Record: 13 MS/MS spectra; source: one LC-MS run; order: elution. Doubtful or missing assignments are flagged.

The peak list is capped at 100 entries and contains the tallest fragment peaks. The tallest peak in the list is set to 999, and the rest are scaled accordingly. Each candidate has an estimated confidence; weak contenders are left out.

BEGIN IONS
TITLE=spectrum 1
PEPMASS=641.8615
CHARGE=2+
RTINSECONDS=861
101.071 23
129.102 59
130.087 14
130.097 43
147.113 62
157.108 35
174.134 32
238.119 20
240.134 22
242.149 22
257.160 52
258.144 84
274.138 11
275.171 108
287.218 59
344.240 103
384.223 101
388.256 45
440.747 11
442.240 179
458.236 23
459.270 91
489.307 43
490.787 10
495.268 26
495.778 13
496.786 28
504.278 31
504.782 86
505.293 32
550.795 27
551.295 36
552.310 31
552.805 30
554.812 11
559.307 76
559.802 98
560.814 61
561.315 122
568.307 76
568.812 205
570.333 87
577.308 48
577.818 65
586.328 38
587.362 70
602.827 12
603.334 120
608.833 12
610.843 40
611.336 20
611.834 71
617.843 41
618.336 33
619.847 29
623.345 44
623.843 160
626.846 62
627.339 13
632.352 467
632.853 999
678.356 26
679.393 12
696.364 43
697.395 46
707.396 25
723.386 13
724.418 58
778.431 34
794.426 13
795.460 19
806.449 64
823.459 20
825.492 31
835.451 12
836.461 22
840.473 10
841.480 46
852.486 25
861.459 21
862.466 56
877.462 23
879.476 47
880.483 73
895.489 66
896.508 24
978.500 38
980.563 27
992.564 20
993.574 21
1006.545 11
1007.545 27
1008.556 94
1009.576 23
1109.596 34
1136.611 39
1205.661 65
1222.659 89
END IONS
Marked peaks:
101.07 Imm-Q
129.10 y1-H2O
130.09 y1-NH3
147.11 y1
242.15 internal-LQ
257.16 y2-H2O
258.14 y2-NH3
275.17 y2
388.26 y3
442.24 b4
489.31 y4
495.78 b9-H2O(2+)
504.78 b9(2+)
554.81 y10-H2O(2+)
559.80 b10-H2O(2+)
568.81 b10(2+)
570.33 b5
632.85 p-H2O(2+)
696.36 y6-NH3
723.39 b6
794.43 b7
841.48 y7
877.46 b8-H2O
980.56 a9
1008.56 b9
1109.60 y10-NH3
1136.61 b10
Assignment: RLGDKH(ox)ATLQK - 35%
Measured neutral mass: 1281.708 Da

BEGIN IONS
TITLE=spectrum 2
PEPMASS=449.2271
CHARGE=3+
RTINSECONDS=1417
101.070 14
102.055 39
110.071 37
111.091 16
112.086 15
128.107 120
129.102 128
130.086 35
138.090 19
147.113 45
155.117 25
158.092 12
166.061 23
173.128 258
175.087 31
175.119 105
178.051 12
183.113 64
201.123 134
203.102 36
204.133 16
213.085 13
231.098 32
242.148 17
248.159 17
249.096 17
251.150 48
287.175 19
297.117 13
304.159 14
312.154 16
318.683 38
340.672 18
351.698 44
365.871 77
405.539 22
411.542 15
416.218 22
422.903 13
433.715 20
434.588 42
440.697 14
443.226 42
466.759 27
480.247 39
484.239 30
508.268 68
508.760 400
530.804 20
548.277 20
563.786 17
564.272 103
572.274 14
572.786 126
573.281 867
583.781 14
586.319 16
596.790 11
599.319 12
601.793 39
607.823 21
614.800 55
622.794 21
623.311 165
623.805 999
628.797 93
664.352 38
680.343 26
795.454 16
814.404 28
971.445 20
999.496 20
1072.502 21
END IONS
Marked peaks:
101.07 Imm-Q
102.06 Imm-E
112.09 Imm-R-NH3
158.09 y1-NH3
173.13 a2
175.12 y1
183.11 b2-H2O
201.12 b2
203.10 internal-TE-CO
213.09 internal-TE-H2O
231.10 internal-TE
287.18 y4(2+)
304.16 y2
312.15 b3-H2O
351.70 y5(2+)
416.22 y6(2+)
443.23 p-H2O(3+)
480.25 y7(2+)
508.76 y8(2+)
564.27 y9-H2O(2+)
573.28 y9(2+)
614.80 y10-H2O(2+)
623.81 y10(2+)
814.40 y6-NH3
Assignment: VTEGQQ(deam)ERLER - 98%
Elemental formula: C54H92N18O22
Protein match: Transcription intermediary factor 1-beta (TRIM28, Q13263)
Measured neutral mass: 1344.659 Da

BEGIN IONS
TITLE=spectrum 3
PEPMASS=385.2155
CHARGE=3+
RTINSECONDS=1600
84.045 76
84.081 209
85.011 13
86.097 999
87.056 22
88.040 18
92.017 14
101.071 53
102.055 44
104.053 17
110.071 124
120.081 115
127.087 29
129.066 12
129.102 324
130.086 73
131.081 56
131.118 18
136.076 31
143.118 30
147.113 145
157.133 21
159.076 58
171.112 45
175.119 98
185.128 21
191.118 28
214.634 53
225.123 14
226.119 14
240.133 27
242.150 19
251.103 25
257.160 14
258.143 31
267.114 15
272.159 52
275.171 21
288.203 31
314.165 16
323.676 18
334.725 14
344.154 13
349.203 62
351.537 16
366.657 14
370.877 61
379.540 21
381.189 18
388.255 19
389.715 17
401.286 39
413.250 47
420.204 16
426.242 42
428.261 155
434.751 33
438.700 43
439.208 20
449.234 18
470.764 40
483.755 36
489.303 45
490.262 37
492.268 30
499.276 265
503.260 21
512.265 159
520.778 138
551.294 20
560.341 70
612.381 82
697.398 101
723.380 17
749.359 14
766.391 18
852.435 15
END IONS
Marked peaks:
84.05 Imm-Q-NH3
84.08 Imm-K-NH3
86.10 Imm-L/I
88.04 Imm-D
101.07 Imm-Q
110.07 Imm-H
129.10 y1-H2O
130.09 y1-NH3
143.12 a2
147.11 y1
171.11 b2
242.15 internal-LQ
257.16 y2-H2O
258.14 a3
272.16 y5-NH3(2+)
275.17 y2
344.15 internal-GDK(carb)
349.20 y6(2+)
379.54 p-NH3(3+)
388.26 y3
426.24 y7-NH3(2+)
434.75 y7(2+)
483.76 y8-NH3(2+)
489.30 y4
492.27 y8(2+)
512.27 y9-NH3(2+)
520.78 y9(2+)
560.34 y5
697.40 y6
749.36 b7-NH3
766.39 b7
Assignment: LGDK(carb)HATLQK - 75%; else (carb)-LGDKHATLQK - 10%
The site of the modification is ambiguous.
Protein match: Transcription intermediary factor 1-beta (TRIM28, Q13263)
Measured neutral mass: 1152.625 Da

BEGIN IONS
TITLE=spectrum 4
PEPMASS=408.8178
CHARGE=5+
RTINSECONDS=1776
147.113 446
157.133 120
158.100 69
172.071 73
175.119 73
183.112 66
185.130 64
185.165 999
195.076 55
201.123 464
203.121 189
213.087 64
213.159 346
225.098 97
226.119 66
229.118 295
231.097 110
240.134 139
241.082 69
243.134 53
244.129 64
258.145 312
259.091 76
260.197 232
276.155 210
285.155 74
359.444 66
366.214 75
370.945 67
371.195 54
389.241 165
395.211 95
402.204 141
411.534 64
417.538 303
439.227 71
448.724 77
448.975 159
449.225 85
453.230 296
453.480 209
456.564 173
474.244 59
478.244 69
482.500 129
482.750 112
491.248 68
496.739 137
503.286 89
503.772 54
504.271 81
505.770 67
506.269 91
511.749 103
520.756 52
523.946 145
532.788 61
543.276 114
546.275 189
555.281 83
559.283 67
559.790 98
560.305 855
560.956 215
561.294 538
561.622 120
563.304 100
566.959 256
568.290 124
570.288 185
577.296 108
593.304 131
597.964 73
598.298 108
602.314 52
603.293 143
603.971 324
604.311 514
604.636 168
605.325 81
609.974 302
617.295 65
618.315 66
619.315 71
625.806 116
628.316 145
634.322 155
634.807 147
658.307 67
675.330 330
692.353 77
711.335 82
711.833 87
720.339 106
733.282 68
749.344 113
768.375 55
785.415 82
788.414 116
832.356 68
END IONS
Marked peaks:
147.11 y1
185.17 a2
213.16 b2
258.15 y2-H2O
276.16 y2
285.16 internal-GNL
389.24 y3
453.23 b4-H2O
503.29 y4
523.95 y14(3+)
543.28 y5-NH3
559.79 y10(2+)
560.31 y5
566.96 y15(3+)
609.97 y16(3+)
618.32 b11-NH3(2+)
619.32 y11-H2O(2+)
628.32 y11(2+)
658.31 y6-NH3
675.33 y6
785.42 y14(2+)
788.41 y7
Assignment: LVEESVKHSDKLN(deam)GNLEK - 90%; else LVEESVKHSDKLNGN(deam)LEK - 5%
The site of the modification is ambiguous.
Elemental formula: C87H146N24O32
Protein match: Kinesin-like protein KIF11 (KIF11, P52732)
Measured neutral mass: 2039.053 Da

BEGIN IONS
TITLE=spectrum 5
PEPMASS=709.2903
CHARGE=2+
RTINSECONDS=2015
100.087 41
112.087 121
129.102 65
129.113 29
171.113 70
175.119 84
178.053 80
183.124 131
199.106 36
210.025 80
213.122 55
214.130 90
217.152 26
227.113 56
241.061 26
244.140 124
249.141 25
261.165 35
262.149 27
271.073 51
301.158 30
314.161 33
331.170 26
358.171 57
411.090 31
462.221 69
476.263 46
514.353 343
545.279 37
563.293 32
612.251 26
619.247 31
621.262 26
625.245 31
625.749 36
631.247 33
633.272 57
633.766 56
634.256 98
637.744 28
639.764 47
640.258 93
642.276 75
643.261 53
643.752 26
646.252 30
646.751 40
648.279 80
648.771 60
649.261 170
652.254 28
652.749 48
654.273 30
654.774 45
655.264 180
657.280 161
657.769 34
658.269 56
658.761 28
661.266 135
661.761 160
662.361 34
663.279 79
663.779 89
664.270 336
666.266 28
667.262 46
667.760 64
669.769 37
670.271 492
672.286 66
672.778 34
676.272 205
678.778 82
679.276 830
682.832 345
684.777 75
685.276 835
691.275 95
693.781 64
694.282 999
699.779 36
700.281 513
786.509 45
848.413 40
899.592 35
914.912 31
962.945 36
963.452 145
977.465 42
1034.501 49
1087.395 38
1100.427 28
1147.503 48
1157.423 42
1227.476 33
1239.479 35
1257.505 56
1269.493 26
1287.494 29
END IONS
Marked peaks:
112.09 Imm-R-NH3
129.11 Imm-R
175.12 y1
227.11 b2-NH3
244.14 b2
331.17 b3
476.26 y4
545.28 y5-H2O
563.29 y5
662.36 y6
700.28 p-H2O(2+)
848.41 y8
1087.40 y10
Assignment: SRSGEGEVSGLMR + an iron(III) ion in place of three protons (+52.911 Da) (site open) - 40%
Measured neutral mass: 1416.566 Da

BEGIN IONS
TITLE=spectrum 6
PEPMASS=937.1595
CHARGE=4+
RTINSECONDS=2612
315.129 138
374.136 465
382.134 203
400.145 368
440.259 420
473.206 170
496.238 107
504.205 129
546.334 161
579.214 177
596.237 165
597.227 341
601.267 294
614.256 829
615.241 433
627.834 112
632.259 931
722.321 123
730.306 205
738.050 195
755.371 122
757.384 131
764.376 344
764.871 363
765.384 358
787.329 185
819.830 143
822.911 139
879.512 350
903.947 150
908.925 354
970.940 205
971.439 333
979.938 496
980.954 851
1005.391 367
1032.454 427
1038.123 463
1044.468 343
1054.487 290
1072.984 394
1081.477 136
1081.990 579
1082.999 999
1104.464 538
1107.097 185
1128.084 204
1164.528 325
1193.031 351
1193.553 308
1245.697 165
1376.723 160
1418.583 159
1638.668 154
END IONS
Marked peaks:
315.13 internal-QEG
374.14 internal-PM(ox)E
400.15 b5-NH3
440.26 y8(2+)
473.21 internal-PM(ox)EV
504.21 b6
546.33 y5
601.27 internal-PM(ox)EVQ
614.26 b7-H2O
615.24 b7-NH3
632.26 b7
722.32 y21(3+)
730.31 internal-PM(ox)EVQE
765.38 y14(2+)
822.91 y15(2+)
879.51 y8
908.93 y17(2+)
980.95 y19(2+)
1005.39 b10
1054.49 y20(2+)
1081.48 y30(3+)
1083.00 y21(2+)
1104.46 b11
1164.53 y22(2+)
1193.03 y23(2+)
1418.58 b14
1638.67 b16
Assignment: QGSGSSQPM(ox)EVQEGYGFGSGDDP(ox)YSSAEPHVSGVKR - 30%
Measured neutral mass: 3744.609 Da

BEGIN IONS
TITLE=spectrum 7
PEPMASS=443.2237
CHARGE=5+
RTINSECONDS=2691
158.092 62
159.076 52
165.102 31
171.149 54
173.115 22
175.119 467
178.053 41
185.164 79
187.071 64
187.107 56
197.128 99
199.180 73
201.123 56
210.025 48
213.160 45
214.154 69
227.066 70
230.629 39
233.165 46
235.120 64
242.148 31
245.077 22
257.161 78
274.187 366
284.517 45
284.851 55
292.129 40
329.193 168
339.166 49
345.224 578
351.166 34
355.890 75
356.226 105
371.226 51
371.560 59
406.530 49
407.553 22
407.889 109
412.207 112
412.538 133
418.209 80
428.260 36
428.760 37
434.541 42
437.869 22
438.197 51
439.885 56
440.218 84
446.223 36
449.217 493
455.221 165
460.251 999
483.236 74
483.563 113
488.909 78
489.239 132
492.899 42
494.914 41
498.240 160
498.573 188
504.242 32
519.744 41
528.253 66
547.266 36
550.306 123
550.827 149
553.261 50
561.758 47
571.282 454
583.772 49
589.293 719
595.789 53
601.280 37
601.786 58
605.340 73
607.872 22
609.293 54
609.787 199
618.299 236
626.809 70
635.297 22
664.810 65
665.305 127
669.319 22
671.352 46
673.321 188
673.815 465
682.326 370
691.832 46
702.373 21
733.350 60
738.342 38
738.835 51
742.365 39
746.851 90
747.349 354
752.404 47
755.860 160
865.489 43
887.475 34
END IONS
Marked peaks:
158.09 y1-NH3
159.08 internal-DA-CO
173.12 y3(2+)
175.12 y1
187.07 internal-DA
214.15 a2
227.07 internal-ED-H2O
230.63 y4(2+)
242.15 b2
245.08 internal-ED
257.16 y2-NH3
274.19 y2
292.13 internal-QY
339.17 b3-NH3
345.22 y3
412.54 b10(3+)
455.22 b11(3+)
460.25 y4
504.24 b12(3+)
528.25 b9-NH3(2+)
547.27 b5-NH3
571.28 y5-H2O
589.29 y5
609.29 b10-H2O(2+)
609.79 b10-NH3(2+)
618.30 b10(2+)
673.32 b11-H2O(2+)
673.82 b11-NH3(2+)
682.33 b11(2+)
702.37 y6
746.85 b12-H2O(2+)
747.35 b12-NH3(2+)
755.86 b12(2+)
Assignment: QLNAHKDHQYQFLEDAVR - 99%
Elemental formula: C97H146N30O30
Protein match: Transcription intermediary factor 1-beta (TRIM28, Q13263)
Measured neutral mass: 2211.082 Da
Peptide ends: one end was not made by the enzyme

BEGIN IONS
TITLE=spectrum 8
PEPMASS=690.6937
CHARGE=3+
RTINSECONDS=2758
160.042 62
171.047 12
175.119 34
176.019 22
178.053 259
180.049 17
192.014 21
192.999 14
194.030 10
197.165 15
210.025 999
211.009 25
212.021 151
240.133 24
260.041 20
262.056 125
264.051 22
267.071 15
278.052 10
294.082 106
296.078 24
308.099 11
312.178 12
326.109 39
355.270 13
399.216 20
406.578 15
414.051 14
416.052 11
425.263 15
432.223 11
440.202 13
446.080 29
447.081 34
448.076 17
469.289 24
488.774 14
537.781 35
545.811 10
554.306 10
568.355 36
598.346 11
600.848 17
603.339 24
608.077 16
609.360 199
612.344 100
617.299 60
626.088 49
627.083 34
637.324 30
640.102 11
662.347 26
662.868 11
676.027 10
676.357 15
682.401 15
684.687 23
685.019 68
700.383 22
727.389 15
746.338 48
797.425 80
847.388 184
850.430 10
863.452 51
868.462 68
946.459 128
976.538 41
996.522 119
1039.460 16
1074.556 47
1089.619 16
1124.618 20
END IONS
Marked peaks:
175.12 y1
399.22 b7(2+)
432.22 y3
469.29 b4
537.78 y9(2+)
568.36 b5
603.34 b11-H2O(2+)
612.34 b11(2+)
617.30 y5
637.32 y11(2+)
662.87 b12(2+)
682.40 b6
684.69 p-H2O(3+)
685.02 p-NH3(3+)
727.39 b13(2+)
746.34 y6
797.43 b7
847.39 y7
868.46 b8
946.46 y8
996.52 b9
1074.56 y9
1124.62 b10
Assignment: (carb)-GRVLVNDAQKVTEGQQER - 55%
Measured neutral mass: 2069.059 Da

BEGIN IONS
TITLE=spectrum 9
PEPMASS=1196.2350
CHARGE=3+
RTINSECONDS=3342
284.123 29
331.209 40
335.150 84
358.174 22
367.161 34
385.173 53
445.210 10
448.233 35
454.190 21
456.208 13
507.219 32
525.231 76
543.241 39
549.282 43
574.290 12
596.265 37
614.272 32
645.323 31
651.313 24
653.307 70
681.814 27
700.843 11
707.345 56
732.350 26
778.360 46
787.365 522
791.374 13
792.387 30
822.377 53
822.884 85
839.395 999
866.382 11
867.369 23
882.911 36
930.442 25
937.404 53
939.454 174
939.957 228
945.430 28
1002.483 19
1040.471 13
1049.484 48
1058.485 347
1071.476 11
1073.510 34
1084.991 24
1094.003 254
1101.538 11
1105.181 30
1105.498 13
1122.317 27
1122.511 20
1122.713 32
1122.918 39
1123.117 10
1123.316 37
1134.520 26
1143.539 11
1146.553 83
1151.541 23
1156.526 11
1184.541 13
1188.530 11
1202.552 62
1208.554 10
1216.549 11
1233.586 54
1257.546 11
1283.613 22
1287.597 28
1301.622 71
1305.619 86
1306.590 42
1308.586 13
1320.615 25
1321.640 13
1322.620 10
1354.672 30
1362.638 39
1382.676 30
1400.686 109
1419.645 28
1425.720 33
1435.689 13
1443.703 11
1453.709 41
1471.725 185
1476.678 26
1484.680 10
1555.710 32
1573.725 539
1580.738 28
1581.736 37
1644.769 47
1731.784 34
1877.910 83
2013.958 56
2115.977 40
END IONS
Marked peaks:
284.12 internal-AS(fo)P
335.15 y2
385.17 internal-PEGT
448.23 y3
543.24 internal-PEGTSA
549.28 y4
596.27 y11-NH3(2+)
653.31 y12(2+)
681.81 y13(2+)
707.35 y6
778.36 y16-H2O(2+)
787.37 y16(2+)
822.38 y7
822.88 y17(2+)
937.40 y8
945.43 y20(2+)
1049.48 y22-H2O(2+)
1058.49 y22(2+)
1073.51 b12
1084.99 y23-H2O(2+)
1094.00 y23(2+)
1134.52 y10-NH3
1143.54 y24(2+)
1151.54 y10
1184.54 b13-H2O
1202.55 b13
1208.55 y11
1283.61 b14-H2O
1287.60 y12-H2O
1301.62 b14
1305.62 y12
1362.64 y13
1382.68 b15-H2O
1400.69 b15
1419.65 y14
1453.71 b16-H2O
1471.73 b16
1476.68 y15
1555.71 y16-H2O
1573.73 y16
1644.77 y17
1731.78 y18
2013.96 b22
2115.98 y22
Assignment: LAS(fo)PSGSTSSGLEVVAPEGTSAPGGGPGTLDDSATIC(cam)R - 15%; else LASPS(fo)GSTSSGLEVVAPEGTSAPGGGPGTLDDSATIC(cam)R - 15%; else LASPSGS(fo)TSSGLEVVAPEGTSAPGGGPGTLDDSATIC(cam)R - 15%; else LASPSGSTS(fo)SGLEVVAPEGTSAPGGGPGTLDDSATIC(cam)R - 15%
The site of the modification is ambiguous.
Measured neutral mass: 3585.683 Da

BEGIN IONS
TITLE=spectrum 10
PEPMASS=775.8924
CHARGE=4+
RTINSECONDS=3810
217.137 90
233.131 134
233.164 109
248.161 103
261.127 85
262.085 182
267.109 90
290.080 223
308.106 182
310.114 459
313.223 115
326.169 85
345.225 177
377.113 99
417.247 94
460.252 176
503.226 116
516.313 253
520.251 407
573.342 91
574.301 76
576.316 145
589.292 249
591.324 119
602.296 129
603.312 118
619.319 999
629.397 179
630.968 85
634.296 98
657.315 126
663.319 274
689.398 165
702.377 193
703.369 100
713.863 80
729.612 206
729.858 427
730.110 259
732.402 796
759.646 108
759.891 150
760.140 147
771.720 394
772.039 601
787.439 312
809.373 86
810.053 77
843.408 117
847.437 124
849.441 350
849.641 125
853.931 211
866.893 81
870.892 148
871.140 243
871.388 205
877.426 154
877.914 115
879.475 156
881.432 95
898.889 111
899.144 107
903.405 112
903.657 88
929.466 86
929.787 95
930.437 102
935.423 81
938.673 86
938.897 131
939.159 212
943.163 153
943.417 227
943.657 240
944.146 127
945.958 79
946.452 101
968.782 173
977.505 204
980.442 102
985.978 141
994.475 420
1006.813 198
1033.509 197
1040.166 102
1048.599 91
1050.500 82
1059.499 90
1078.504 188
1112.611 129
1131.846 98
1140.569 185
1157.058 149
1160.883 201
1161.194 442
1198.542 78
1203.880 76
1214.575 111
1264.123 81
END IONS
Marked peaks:
248.16 y2
313.22 b3
326.17 internal-PVE
460.25 b4
573.34 b5
602.30 y5-NH3
619.32 y5
630.97 y15(3+)
663.32 y16(3+)
702.38 b13(2+)
729.61 y24(4+)
729.86 y24(4+) M+1
730.11 y24(4+) M+2
732.40 y6
759.65 p-CH4SO(4+)
759.89 p-CH4SO(4+) M+1
760.14 p-CH4SO(4+) M+2
771.72 y19(3+)
787.44 b7
810.05 y20(3+)
847.44 y7
877.43 y14(2+)
929.79 y23(3+)
945.96 y15(2+)
946.45 y15(2+) M+1
985.98 y16-NH3(2+)
994.48 y16(2+)
1033.51 y8
1048.60 b10-CH4SO
1050.50 y17-NH3(2+)
1112.61 b10
1157.06 y19(2+)
1214.58 y20(2+)
1264.12 y21(2+)
Assignment: ALKM(ox)IVDPVEPHGEMKFQWDLNAWTK via the M+1 peak - 99%
Elemental formula: C142H215N35O39S2
Protein match: Transcription intermediary factor 1-beta (TRIM28, Q13263)
Measured neutral mass: 3099.540 Da (M+1 peak)

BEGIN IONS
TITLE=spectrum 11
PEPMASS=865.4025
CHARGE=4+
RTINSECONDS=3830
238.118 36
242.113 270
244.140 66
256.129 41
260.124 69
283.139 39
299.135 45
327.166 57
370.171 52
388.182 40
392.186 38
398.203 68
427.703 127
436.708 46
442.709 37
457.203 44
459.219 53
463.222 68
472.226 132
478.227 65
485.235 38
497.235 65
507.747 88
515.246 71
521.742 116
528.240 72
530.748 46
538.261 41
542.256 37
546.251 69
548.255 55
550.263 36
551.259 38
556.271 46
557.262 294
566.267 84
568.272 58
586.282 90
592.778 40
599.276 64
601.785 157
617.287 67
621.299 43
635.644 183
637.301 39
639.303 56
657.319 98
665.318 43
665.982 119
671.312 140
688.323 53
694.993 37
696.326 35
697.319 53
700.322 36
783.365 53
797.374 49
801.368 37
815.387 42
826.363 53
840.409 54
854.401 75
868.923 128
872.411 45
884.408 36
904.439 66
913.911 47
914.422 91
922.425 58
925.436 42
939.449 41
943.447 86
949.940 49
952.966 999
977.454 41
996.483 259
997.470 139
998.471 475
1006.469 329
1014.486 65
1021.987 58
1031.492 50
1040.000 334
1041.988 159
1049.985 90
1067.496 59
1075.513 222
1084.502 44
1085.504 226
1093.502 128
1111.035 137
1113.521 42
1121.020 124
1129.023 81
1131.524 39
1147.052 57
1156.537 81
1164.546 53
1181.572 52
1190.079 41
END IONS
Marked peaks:
238.12 internal-APS-H2O
242.11 b3-H2O
256.13 internal-APS
260.12 b3
283.14 internal-PAGG
327.17 internal-APSA
398.20 internal-PSAAA
485.24 internal-PSAAAS
497.24 b6-H2O
515.25 b6
568.27 b7-H2O
586.28 b7
639.30 b8-H2O
657.32 b8
671.31 y19(3+)
700.32 y20(3+)
797.37 b10-H2O
801.37 y13(2+)
815.39 b10
884.41 b11-H2O
913.91 y17-NH3(2+)
922.43 y17(2+)
997.47 y19-H2O(2+)
1006.47 y19(2+)
1049.99 y20(2+)
1084.50 y21-H2O(2+)
1093.50 y21(2+)
1113.52 b14-H2O
1129.02 y22(2+)
1131.52 b14
1164.55 y23(2+)
Assignment: STAPSAAASASASAAASSPAGGGAEALELLEH(ox)C(cam)GVC(cam)R - 25%; else STAPSAAASASASAAASSP(ox)AGGGAEALELLEHC(cam)GVC(cam)R - 10%
The site of the modification is ambiguous.
Measured neutral mass: 3457.581 Da

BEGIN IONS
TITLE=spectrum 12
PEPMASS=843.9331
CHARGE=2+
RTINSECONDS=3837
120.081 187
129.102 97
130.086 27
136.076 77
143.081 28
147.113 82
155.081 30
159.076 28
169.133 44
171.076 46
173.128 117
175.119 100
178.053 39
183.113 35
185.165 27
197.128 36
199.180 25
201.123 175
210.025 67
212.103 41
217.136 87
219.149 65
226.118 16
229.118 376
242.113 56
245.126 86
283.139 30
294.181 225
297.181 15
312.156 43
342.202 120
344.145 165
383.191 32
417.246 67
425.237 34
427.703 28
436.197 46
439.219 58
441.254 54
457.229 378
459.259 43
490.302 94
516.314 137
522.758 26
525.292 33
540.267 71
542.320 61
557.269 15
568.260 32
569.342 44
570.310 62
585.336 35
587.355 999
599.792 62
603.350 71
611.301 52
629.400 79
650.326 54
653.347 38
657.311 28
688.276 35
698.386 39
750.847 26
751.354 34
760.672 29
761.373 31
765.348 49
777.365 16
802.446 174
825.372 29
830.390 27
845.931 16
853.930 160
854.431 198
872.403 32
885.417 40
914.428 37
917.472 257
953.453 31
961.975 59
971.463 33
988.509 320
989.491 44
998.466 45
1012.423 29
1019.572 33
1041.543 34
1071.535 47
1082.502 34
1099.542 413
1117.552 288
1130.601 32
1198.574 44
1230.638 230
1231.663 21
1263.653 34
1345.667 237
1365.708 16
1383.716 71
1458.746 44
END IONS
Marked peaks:
120.08 Imm-F
129.10 y1-H2O
130.09 y1-NH3
147.11 y1
169.13 internal-PV-CO
197.13 internal-PV
201.12 a2
226.12 internal-QP
229.12 b2
294.18 y2
342.20 b3
344.15 internal-DLD
439.22 b4-H2O
457.23 b4
490.30 y4
542.32 a5
570.31 b5
587.36 y5
698.39 y6-NH3
802.45 y7
885.42 b8
917.47 y8
988.51 y9
1082.50 b10-H2O
1099.54 y10-H2O
1117.55 y10
1230.64 y11
1345.67 y12
1458.75 y13
Assignment: LDLDLT(fo)ADSQPPVFK - 90%
Elemental formula: C76H119N17O26
Protein match: Transcription intermediary factor 1-beta (TRIM28, Q13263)
Measured neutral mass: 1685.852 Da

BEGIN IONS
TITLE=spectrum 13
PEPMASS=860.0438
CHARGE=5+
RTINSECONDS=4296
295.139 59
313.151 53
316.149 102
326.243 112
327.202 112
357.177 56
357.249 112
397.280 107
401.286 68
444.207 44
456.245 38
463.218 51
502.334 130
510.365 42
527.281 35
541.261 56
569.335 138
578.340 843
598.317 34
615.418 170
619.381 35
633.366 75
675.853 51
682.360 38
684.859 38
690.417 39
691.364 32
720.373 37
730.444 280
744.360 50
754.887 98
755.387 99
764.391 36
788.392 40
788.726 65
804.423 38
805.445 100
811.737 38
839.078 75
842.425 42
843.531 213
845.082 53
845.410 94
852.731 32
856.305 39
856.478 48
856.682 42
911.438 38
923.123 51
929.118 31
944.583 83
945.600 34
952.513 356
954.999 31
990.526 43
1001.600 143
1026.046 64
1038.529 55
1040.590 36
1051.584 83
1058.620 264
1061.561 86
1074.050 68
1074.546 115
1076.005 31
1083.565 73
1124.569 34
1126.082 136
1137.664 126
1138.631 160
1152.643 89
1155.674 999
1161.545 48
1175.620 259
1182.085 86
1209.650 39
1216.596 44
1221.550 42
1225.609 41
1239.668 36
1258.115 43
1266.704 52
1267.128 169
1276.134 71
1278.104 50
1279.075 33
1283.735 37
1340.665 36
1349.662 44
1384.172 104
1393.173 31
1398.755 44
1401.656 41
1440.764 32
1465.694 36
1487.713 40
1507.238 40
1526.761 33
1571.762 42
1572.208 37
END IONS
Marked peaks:
313.15 internal-PGGT
316.15 internal-SLD
326.24 b3
357.18 internal-LDQ
397.28 b4
401.29 y3
444.21 internal-SLDQ
463.22 internal-FSLD
502.33 y4
510.37 b5
541.26 internal-PGGTLD
569.34 y11-H2O(2+)
578.34 y11(2+)
615.42 y5
633.37 y12-H2O(2+)
691.36 y13-NH3(2+)
730.44 y6
744.36 b12(2+)
788.39 b20(3+)
788.73 b20(3+) M+1
843.53 y7
929.12 b24(3+)
944.58 y8
1001.60 y9
1038.53 b17(2+)
1058.62 y10
1074.05 b18(2+)
1074.55 b18(2+) M+1
1124.57 b19(2+)
1137.66 y11-H2O
1155.67 y11
1182.09 b20(2+)
1216.60 b21-H2O(2+)
1225.61 b21(2+)
1266.70 y12-NH3
1267.13 b22-H2O(2+)
1276.13 b22(2+)
1283.74 y12
1340.67 b23-H2O(2+)
1349.66 b23(2+)
1384.17 b24-H2O(2+)
1393.17 b24(2+)
1398.76 y13
1487.71 b12
1507.24 b26(2+)
Assignment: VLLALFC(triox)HEPC(cam)RPLHQLATDSTFSLDQPGGTLDLTLIR - 85%
Elemental formula: C189H303N51O59S2
Protein match: Transcription intermediary factor 1-beta (TRIM28, Q13263)
Measured neutral mass: 4295.183 Da

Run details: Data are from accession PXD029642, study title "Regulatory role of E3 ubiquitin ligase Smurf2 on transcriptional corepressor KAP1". Sample source (organism): Homo sapiens. The protease used was trypsin. Instrument used: Q Exactive. Fragmentation used: HCD.